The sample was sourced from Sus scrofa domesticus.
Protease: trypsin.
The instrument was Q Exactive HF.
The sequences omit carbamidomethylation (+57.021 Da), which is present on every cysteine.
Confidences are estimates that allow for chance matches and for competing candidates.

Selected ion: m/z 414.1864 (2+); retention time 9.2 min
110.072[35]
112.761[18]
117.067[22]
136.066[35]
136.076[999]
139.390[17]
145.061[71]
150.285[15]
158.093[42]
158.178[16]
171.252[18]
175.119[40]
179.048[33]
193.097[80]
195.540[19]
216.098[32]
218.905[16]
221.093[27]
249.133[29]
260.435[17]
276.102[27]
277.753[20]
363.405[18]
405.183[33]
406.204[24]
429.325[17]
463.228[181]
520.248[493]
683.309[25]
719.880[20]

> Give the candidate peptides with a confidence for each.
SGYGGGSSR
Estimated confidence: 0.99
Alternative assignments: none close

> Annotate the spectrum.
a2 at 117.07, immonium Y at 136.08, b2 at 145.06, y1-NH3 at 158.09, y1 at 175.12, internal-GY-CO at 193.10, internal-GY at 221.09, p-H2O++ at 405.18, y4 at 406.20, y5 at 463.23, y6 at 520.25, y7 at 683.31

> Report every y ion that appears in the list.
y1, y4, y5, y6 and y7.

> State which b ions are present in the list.
b2.